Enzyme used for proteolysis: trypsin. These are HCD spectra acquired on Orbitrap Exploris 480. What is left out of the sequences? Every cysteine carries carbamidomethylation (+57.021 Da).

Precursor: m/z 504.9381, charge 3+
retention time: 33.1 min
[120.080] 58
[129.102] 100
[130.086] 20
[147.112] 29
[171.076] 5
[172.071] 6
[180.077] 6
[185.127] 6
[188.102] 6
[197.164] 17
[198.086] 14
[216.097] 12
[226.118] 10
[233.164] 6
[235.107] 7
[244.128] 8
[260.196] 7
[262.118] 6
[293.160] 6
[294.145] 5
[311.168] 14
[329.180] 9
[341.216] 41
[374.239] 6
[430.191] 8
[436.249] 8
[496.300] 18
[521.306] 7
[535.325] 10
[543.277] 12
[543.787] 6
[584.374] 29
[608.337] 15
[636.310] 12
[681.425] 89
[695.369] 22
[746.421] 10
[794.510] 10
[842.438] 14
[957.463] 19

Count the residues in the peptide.
It has 13 residues.

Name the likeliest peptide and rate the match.
KIADKDFSSFNLK, very high

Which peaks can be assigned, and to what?
immonium F 120.080; y1-H2O 129.102; y1-NH3 130.086; y1 147.112; y2 260.196; y3 374.239; int. ADKD 430.191; y4 521.306; y9 2+ 543.277; y5 608.337; y11 2+ 636.310; y6 695.369; y7 842.438; y8 957.463
Looks chimeric with: QSLPPGLAVK (2+), giving b2 216.097; b3 329.180; y6 584.374; y7 681.425; y8 794.510